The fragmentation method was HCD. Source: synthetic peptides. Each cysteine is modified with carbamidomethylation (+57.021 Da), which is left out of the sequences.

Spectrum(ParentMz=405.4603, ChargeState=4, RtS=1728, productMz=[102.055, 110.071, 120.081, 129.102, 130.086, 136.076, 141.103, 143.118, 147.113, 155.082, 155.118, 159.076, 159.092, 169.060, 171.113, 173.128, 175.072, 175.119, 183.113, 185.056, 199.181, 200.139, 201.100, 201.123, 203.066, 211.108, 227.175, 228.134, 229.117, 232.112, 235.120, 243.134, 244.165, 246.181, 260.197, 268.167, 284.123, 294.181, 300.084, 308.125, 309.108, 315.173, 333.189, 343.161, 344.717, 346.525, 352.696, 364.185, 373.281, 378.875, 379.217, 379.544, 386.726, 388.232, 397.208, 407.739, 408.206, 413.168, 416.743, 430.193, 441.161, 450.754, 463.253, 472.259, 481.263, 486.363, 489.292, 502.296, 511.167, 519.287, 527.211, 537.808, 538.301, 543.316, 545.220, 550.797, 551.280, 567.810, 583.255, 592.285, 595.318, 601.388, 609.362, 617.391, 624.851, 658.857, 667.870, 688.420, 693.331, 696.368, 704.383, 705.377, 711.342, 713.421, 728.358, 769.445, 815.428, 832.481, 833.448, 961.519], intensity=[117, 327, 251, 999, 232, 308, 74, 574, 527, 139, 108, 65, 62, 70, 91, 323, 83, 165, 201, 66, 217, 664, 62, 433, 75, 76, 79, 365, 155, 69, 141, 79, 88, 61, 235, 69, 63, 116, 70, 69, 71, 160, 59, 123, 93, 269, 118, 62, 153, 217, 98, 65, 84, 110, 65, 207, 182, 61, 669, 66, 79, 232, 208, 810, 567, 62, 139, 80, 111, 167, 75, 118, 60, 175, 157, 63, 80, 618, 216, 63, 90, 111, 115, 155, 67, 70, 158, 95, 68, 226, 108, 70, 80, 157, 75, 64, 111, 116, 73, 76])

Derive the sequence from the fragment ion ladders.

With a charge of 4+, the precursor at m/z 405.4603 amounts to 1617.812 Da as a neutral molecule.

The y-ion series, read from the C-terminus, with a start of 19.018 (water plus a proton):
y1 147.113: +128.095 = K
y2 333.189: +186.076 = W
y3 489.292: +156.103 = R
y4 617.391: +128.099 = K
y5 688.420: +71.029 = A
y7 832.481: +144.061 = a gap that fits G + S (order open)
y8 961.519: +129.038 = E
What is left from the last y ion to MH+: 657.30 = a gap of unknown composition

From the N-terminus, the b series, with one proton (1.007) as its origin:
b2 228.134: +227.127 = a gap that fits A + R, or L/I + N, or Q + V (order open)
b3 343.161: +115.027 = D
b4 430.193: +87.032 = S
b5 545.220: +115.027 = D

Across the two ladders, b 545.220 to the complement of y 961.519: 113.09 = L/I

What the steps support is <227.127>DSDLE<144.061>AKRWK; they leave the rest open. Leu and Ile weigh the same, so both are written L.

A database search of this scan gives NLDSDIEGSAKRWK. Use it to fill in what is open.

NL accounts for the 227.127 gap (calc. 227.127).
GS accounts for the 144.061 gap (calc. 144.053).
Whole peptide: calculated 1617.811 Da, measured 1617.812.

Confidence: 99%
Fragment ions: 147.113 [y1], 333.189 [y2], 489.292 [y3], 617.391 [y4], 688.420 [y5], 344.717 [y5^2], 388.232 [y6^2], 832.481 [y7], 416.743 [y7^2], 961.519 [y8], 481.263 [y8^2], 537.808 [y9^2], 595.318 [y10^2], 228.134 [b2], 343.161 [b3], 430.193 [b4], 545.220 [b5], 129.102 [y1-18], 130.086 [y1-17], 407.739 [y7-18^2], 211.108 [b2-17], 413.168 [b4-17], 527.211 [b5-18], 200.139 [a2], 102.055 [imm(E)], 159.092 [imm(W)]